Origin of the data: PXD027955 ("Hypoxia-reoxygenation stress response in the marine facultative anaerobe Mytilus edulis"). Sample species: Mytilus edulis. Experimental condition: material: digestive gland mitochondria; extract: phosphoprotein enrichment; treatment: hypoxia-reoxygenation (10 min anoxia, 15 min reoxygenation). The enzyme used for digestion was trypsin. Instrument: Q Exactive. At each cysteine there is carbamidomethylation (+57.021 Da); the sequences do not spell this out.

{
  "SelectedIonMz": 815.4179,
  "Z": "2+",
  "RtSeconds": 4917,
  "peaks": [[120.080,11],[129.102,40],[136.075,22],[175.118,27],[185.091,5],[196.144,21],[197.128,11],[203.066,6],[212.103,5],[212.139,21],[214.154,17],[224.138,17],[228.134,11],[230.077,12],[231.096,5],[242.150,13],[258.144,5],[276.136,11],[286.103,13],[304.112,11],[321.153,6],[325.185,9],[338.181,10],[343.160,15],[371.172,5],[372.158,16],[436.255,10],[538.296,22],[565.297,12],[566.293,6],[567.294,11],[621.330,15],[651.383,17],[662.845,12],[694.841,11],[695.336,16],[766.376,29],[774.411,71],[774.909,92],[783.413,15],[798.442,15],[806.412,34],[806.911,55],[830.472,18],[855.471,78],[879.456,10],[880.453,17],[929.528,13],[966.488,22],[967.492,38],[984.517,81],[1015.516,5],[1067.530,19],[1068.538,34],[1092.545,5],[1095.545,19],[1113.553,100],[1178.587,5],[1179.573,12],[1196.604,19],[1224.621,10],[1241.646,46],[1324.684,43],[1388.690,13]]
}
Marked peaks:
| m/z | ion |
|---|---|
| 1113.553 | y9+ |
| 984.517 | y8+ |
| 855.471 | y7+ |
| 806.911 | precursor-NH3++ |
| 1241.646 | y10+ |
| 1324.684 | y11-CH4SO+ |
| 967.492 | y8-NH3+ |
| 806.412 | precursor-H2O++ |
| 175.118 | y1+ |
| 966.488 | y8-H2O+ |
| 538.296 | y4+ |
| 136.075 | immonium Y |
| 1095.545 | y9-H2O+ |
| 651.383 | y5+ |
| 214.154 | a2+ |
| 224.138 | b2-H2O+ |
| 372.158 | b3-NH3+ |
| 621.330 | y10++ |
| 798.442 | y6+ |
| 783.413 | precursor-CH4SO++ |
| 242.150 | b2+ |
| 1388.690 | y11+ |
| 1179.573 | b10+ |
| 662.845 | y11-CH4SO++ |
| 276.136 | internal-M(ox)K |
| 694.841 | y11++ |
| 120.080 | immonium F |
| 1224.621 | y10-NH3+ |
| 338.181 | y2+ |
| 325.185 | b3-CH4SO+ |
| 321.153 | y2-NH3+ |
| 258.144 | internal-KE |
| 371.172 | b3-H2O+ |
| 1092.545 | b9+ |
Peptide matches: {"QLM(ox)KEEGFLSLYR": "99%"}
Theoretical neutral mass: 1628.8232 Da; Precursor neutral mass: 1628.821 Da; Order not fixed by the main ion series: Q1-L2